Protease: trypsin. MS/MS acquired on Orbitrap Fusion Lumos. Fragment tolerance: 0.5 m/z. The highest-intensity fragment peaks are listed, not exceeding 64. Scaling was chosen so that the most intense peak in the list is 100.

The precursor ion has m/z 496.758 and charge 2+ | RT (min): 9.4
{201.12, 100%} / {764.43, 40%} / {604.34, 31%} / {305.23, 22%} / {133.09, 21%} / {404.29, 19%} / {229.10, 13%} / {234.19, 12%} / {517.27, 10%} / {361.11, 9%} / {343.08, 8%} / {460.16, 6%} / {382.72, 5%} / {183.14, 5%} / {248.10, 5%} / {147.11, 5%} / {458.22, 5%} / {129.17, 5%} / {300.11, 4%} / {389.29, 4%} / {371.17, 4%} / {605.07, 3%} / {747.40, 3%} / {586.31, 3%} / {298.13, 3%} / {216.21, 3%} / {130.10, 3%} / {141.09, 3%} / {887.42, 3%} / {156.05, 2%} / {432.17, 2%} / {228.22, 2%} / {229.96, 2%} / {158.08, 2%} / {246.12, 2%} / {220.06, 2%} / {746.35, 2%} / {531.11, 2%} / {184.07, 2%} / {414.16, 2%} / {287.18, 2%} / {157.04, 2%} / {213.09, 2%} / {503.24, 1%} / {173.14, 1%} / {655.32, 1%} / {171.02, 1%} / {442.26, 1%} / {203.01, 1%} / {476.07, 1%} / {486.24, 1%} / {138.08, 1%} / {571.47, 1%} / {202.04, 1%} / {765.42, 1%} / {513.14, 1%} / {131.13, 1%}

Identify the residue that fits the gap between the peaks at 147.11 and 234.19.
Peak-to-peak difference 87.08; matches serine (S), residue mass 87.03.

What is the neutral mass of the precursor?
That works out to 991.501 Da: (m/z − 1.00728) × 2.

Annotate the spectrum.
[(201.12, "a2"), (764.43, "y7"), (604.34, "y6"), (305.23, "y3"), (404.29, "y4"), (229.10, "b2"), (234.19, "y2"), (517.27, "y5"), (361.11, "a3"), (382.72, "y7^2+"), (147.11, "y1"), (458.22, "b4-H2O"), (129.17, "y1-H2O"), (389.29, "b3"), (371.17, "b3-H2O"), (747.40, "y7-NH3"), (586.31, "y6-H2O"), (216.21, "y2-H2O"), (746.35, "y7-H2O"), (765.42, "y7 M+1")]

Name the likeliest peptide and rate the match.
1. DLC[Carbamidomethyl]SIVASK - very high

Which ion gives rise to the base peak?
What appears at m/z 201.12 is a2, namely the first 2 residues (DL), charge 1+, minus CO.

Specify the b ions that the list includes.
b2 and b3.

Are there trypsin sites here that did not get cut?
Zero.